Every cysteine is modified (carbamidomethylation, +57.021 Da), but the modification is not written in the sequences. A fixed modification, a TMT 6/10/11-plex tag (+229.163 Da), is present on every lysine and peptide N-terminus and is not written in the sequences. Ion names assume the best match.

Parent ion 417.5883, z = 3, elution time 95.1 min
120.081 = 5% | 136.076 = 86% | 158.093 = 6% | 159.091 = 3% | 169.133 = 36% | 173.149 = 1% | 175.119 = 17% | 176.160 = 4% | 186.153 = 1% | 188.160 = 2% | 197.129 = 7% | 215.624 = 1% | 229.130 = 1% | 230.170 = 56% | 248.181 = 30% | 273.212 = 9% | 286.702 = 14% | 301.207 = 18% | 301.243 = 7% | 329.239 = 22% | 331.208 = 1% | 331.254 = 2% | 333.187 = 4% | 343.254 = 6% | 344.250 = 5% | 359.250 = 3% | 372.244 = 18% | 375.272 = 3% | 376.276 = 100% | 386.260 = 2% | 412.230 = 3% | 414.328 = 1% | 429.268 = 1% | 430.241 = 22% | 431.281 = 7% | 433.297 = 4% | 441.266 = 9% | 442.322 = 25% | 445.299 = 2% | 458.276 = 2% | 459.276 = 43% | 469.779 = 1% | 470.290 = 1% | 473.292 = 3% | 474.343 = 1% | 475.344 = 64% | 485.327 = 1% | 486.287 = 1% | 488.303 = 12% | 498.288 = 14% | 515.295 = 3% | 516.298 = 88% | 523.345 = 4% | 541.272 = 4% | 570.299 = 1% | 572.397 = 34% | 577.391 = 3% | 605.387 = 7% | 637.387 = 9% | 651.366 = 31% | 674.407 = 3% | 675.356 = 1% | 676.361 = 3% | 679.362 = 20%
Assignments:
376.276 → y(1)
475.344 → y(2)
572.397 → y(3)
286.702 → y(3)²⁺
301.207 → b(1)
372.244 → b(2)
459.276 → b(3)
516.298 → b(4)
679.362 → b(5)
359.250 → y(1)-NH3
441.266 → b(3)-H2O
498.288 → b(4)-H2O
273.212 → a(1)
344.250 → a(2)
431.281 → a(3)
488.303 → a(4)
651.366 → a(5)
169.133 → PV-CO internal
197.129 → PV internal
136.076 → immonium Y
230.170 → tag ion
Peptide matches:
1. AASGYPVK, 0.99
Mods: only the fixed ones
Chemical formula: C52[13C]8H97N11[15N]2O15
Monoisotopic mass: 1249.7436 Da
Precursor error: -0.4 ppm
Matched intensity: 75%
Protein: Valine--tRNA ligase (VARS1, P26640)
Organism: Homo sapiens
Precursor neutral mass: 1249.743 Da
Order not fixed by the main ion series: none

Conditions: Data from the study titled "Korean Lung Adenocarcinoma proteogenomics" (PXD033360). Material from Homo sapiens was analysed. Conditions of this sample: material: lung tissue; clinical group: never-smoker lung adenocarcinoma without EGFR or ALK alteration; extract: tryptic peptides, high-pH reversed-phase fraction, global proteome; fraction: 6. Digestion was done with trypsin. The spectra come from Q Exactive, and fragmentation was by HCD.